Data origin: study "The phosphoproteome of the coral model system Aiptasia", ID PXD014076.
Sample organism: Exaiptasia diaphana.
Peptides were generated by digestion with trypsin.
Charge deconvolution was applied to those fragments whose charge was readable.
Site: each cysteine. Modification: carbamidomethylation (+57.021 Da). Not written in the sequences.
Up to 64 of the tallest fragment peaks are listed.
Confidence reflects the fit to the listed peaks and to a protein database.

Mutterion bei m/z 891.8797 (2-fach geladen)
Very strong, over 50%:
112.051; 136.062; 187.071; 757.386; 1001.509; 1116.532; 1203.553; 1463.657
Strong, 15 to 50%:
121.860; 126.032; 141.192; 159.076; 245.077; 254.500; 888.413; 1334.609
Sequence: VRDTIGDMLDSMEGED
Match probability: 90%
PTMs: none | Precursor mass error: +0.0 ppm | Intensity explained: 73% | Protein match: Uncharacterized protein (A0A913WQ79) | Protein positions: 231-246 | Organism: Exaiptasia diaphana | Observed mass: 1781.745 Da | Residues whose order the peaks leave open: V1-D7, G14-D16
Marked peaks: 159.076 internal EG-28, 187.071 internal EG, 245.077 y2-18, 757.386 b7, 888.413 b8, 1001.509 b9, 1116.532 b10, 1203.553 b11, 1334.609 b12, 1463.657 b13